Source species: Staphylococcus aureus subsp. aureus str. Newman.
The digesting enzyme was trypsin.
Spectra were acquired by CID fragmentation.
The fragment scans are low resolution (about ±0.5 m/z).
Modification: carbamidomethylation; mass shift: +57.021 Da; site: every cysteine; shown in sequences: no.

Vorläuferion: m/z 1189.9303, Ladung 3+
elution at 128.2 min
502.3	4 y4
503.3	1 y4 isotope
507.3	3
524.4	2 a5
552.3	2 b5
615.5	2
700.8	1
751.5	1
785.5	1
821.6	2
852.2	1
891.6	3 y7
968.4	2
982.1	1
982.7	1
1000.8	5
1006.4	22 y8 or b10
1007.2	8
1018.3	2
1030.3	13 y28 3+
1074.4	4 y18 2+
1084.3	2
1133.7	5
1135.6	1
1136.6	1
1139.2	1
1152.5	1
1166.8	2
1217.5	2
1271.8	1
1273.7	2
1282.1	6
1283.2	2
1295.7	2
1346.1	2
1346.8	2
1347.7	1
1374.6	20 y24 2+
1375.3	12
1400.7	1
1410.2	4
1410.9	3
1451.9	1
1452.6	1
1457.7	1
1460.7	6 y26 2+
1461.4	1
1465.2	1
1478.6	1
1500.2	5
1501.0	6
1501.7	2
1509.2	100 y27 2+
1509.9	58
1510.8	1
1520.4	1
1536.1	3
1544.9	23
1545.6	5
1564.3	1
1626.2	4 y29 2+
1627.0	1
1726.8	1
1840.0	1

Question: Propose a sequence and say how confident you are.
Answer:
#1 LGFYAPTAGQEASQLASQYALEK[Label:13C(6)15N(2)]EDYILPGYR[Label:13C(6)15N(4)]: very high

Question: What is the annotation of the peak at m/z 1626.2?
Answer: The peak at m/z 1626.2 comes from y29 2+, that is, the last 29 residues (YAPTAGQEASQLASQYALEKEDYILPGYR), charge 2+.

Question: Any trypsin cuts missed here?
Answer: Zero missed sites.

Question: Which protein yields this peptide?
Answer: Pyruvate dehydrogenase E1 component subunit alpha (pdhA, P60089), residues 74 to 105.

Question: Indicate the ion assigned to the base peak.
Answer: That's y27 2+ at m/z 1509.2, in other words the last 27 residues (PTAGQEASQLASQYALEKEDYILPGYR), charge 2+.